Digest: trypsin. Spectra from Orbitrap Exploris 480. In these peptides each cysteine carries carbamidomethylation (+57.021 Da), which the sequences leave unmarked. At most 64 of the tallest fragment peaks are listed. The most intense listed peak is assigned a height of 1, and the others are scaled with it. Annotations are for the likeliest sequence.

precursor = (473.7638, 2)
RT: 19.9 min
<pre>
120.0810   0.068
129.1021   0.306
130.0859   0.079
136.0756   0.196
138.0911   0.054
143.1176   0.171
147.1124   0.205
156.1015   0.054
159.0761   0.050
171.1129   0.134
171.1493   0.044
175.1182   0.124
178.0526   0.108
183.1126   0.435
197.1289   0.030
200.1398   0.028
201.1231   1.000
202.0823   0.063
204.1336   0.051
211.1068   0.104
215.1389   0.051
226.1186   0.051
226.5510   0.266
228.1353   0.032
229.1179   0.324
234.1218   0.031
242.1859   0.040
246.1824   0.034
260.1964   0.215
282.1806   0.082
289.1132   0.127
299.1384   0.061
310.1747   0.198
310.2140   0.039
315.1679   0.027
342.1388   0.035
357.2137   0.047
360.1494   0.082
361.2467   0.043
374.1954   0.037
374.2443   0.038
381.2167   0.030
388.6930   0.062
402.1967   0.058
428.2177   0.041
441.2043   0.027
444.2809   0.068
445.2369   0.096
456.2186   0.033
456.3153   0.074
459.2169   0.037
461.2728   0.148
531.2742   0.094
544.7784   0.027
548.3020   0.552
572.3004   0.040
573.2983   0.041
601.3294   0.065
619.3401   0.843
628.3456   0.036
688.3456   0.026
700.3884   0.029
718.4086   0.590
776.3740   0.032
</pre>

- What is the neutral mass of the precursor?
  Computed: 945.513 Da. Method: (m/z − 1.00728) × 2.

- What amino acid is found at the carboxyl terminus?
  Lysine, written K.

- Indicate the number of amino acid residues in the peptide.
  The peptide has 9 residues.

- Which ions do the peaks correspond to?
  y(1)-H2O: 129.1021
y(1)-NH3: 130.0859
VA-CO internal: 143.1176
y(1): 147.1124
AS internal: 159.0761
VA internal: 171.1129
NI-CO internal: 200.1398
a(2): 201.1231
SN internal: 202.0823
b(2)-H2O: 211.1068
NI internal: 228.1353
b(2): 229.1179
y(2)-H2O: 242.1859
y(2): 260.1964
SSN internal: 289.1132
y(6)^2: 310.1747
SNI internal: 315.1679
y(3)-NH3: 357.2137
ASSN internal: 360.1494
y(3): 374.2443
b(4)-H2O: 381.2167
SSNI internal: 402.1967
y(4): 461.2728
y(5)-NH3: 531.2742
y(5): 548.3020
y(6)-H2O: 601.3294
y(6): 619.3401
y(7): 718.4086

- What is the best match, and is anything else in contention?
  EVVASSNIK (0.99)

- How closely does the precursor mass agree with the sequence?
  Expected m/z 473.7638; deviation -0.1 ppm.

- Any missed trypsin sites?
  Count: 0.